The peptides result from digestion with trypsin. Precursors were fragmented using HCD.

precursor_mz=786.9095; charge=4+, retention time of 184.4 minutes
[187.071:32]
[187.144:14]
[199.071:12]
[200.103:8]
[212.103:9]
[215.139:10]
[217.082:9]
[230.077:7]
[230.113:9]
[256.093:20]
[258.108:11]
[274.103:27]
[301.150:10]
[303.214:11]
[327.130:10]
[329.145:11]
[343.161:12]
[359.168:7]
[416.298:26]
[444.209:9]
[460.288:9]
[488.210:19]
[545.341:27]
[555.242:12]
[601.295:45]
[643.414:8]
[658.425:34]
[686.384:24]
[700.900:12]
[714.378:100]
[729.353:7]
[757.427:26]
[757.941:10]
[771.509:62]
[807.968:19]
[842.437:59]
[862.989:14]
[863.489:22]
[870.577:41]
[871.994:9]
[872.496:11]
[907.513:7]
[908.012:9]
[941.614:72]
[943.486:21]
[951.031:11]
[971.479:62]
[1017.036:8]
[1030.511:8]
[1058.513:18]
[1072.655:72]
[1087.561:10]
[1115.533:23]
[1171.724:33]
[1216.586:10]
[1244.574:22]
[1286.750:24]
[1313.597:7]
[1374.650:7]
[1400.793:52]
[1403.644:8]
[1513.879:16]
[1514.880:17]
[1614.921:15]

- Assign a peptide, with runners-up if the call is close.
  SRDELLAGESGESAQTLNDVMAVLLELRK, 99%

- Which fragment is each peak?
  [(187.071, "internal GE"), (187.144, "internal TL-28"), (199.071, "internal ES-18"), (200.103, "internal AQ"), (212.103, "internal QT-18"), (215.139, "internal TL"), (217.082, "internal ES"), (230.077, "internal ND"), (230.113, "internal QT"), (256.093, "internal GES-18"), (258.108, "internal AGE"), (274.103, "internal GES"), (301.150, "b5^2"), (303.214, "y2"), (329.145, "internal NDV"), (343.161, "internal LND"), (359.168, "b3"), (416.298, "y3"), (444.209, "internal TLND"), (488.210, "b4"), (545.341, "y4"), (601.295, "b5"), (658.425, "y5"), (686.384, "a6"), (700.900, "y12^2"), (714.378, "b6"), (771.509, "y6"), (807.968, "y14^2"), (842.437, "b8"), (862.989, "y15-18^2"), (863.489, "y15-17^2"), (870.577, "y7"), (871.994, "y15^2"), (872.496, "y15^2 13C"), (907.513, "y16^2"), (908.012, "y16^2 13C"), (941.614, "y8"), (943.486, "a9"), (951.031, "y17^2"), (971.479, "b9"), (1030.511, "a10"), (1058.513, "b10"), (1072.655, "y9"), (1115.533, "b11"), (1171.724, "y10"), (1216.586, "a12"), (1244.574, "b12"), (1286.750, "y11"), (1313.597, "b13-18"), (1400.793, "y12"), (1513.879, "y13"), (1514.880, "y13 13C"), (1614.921, "y14")]

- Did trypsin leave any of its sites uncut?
  Yes; the enzyme missed 2, after R2 and R28.

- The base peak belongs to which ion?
  Identity of m/z 714.378: b6 - the first 6 residues (SRDELL), charge 1+.

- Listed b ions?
  b3, b4, b5, b6, b8, b9, b10, b11 and b12.